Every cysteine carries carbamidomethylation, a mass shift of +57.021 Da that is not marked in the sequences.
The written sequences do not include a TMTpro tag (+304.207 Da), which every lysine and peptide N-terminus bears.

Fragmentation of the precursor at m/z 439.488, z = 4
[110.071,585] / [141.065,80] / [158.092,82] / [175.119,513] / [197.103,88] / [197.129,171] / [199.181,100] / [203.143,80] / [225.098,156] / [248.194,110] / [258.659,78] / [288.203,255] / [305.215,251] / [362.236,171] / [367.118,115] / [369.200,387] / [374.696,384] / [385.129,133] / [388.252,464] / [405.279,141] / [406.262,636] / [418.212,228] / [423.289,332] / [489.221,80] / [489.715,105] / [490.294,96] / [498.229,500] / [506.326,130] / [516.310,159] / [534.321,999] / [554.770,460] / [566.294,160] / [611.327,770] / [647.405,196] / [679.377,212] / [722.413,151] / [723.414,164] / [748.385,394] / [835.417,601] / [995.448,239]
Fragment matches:
- 110.071: Imm-H
- 158.092: y1-NH3
- 175.119: y1
- 197.103: SH-CO internal
- 225.098: SH internal
- 305.215: tag ion
- 367.118: CSH-H2O internal
- 369.200: y3
- 374.696: y6 2+
- 385.129: CSH internal
- 406.262: b1
- 418.212: y7 2+
- 489.221: y8-H2O 2+
- 489.715: y8-NH3 2+
- 498.229: y8 2+
- 506.326: a2
- 516.310: b2-H2O
- 534.321: b2
- 554.770: y9 2+
- 611.327: y5
- 647.405: b3
- 748.385: y6
- 835.417: y7
- 995.448: y8
Likeliest peptide: TQILCSHLEGHR
Probability: 99%
Mods: only the fixed ones | Monoisotopic mass: 1753.9218 Da | Explained intensity: 75% | Backbone bonds with an ion: 9 of 11 | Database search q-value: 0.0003 | Source protein: Wolframin (Wfs1, P56695) | Location: 688-699 | Protein's organism: Mus musculus | Observed mass: 1753.923 Da | Order not fixed by the main ion series: L8-E9, G10-H11

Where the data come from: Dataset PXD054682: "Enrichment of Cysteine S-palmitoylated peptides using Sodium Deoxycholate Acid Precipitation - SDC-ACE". Organisms in this study: Acyrthosiphon pisum and Mus musculus. Recorded for this sample: material: tissue membrane protein fraction (pooled TMT mix of six tissues); tmt channels: kidney, heart, brain, liver, brown adipose tissue, white adipose tissue (2 replicates each), tissue mixture; extract: SDC-ACE enriched de-palmitoylated peptides; method: TMTpro labelling, high pH RP fractionation, Orbitrap Exploris 480, HCD; fraction: high pH fraction 05. The digest was prepared with trypsin. Note that fragmentation was by HCD.